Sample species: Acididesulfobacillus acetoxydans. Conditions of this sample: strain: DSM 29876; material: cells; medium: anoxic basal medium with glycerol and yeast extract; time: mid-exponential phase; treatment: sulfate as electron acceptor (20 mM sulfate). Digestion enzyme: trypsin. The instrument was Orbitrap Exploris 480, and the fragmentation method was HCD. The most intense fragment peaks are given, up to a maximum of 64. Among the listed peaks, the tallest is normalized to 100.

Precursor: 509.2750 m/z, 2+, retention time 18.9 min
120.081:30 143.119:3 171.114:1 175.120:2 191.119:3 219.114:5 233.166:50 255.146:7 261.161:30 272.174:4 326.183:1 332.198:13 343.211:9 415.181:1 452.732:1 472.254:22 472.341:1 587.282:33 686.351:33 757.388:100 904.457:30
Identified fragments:
- y1 +R, 175.120
- y2 +P, 272.174
- y3 +A, 343.211
- y4 +E, 472.254
- y5 +D, 587.282
- y6 +V, 686.351
- y7 +A, 757.388
- y8 +F, 904.457
- y8(2+), 452.732
- b2 +IF, 261.161
- b3 +A, 332.198
- y2-NH3, 255.146
- y3-NH3, 326.183
- a2, 233.166
- AV-CO internal, 143.119
- AV internal, 171.114
- FA-CO internal, 191.119
- FA internal, 219.114
- imm. F, 120.081
Candidate: IFAVDEAPR
Chance of being right: 99%
Next best: n/a
Calculated mass: 1016.5291 Da
Bonds covered: 8 of 8
Observed mass: 1016.535 Da